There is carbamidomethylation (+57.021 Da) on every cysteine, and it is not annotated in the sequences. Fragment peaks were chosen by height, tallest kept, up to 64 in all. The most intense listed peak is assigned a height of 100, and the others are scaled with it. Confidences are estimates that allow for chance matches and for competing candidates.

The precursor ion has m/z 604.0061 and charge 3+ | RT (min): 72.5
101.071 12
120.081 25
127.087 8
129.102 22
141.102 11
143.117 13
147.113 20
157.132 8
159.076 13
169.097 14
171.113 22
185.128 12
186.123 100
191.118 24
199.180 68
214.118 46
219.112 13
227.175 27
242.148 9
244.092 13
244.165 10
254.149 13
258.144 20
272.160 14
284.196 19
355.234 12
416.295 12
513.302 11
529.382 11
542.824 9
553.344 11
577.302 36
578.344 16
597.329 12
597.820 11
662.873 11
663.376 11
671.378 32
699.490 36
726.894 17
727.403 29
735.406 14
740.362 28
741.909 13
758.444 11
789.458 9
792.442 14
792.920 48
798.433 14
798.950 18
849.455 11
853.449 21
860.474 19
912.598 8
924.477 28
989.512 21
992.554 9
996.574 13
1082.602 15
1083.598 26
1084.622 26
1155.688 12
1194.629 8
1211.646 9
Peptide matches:
1. TGVVPQKDIDVIMVAPK, probability 90%
Modifications: none | Theoretical neutral mass: 1809.0070 Da | Bond coverage: 5 of 16 | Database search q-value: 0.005 | Protein: Ketol-acid reductoisomerase (ilvC, A0A412YDC4) | Protein positions: 133-149 | Protein's organism: Bacteroides intestinalis | Observed mass: 1808.996 Da
Fragment matches:
mz,ion
101.071,Q immonium
129.102,y1-H2O
147.113,y1
159.076,b2
244.165,y2
258.144,b3
727.403,y13++

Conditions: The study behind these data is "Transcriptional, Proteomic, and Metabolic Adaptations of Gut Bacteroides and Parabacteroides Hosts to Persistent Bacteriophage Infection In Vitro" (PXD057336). Protease for the digest: trypsin. Acquired on Orbitrap Exploris 480 with HCD.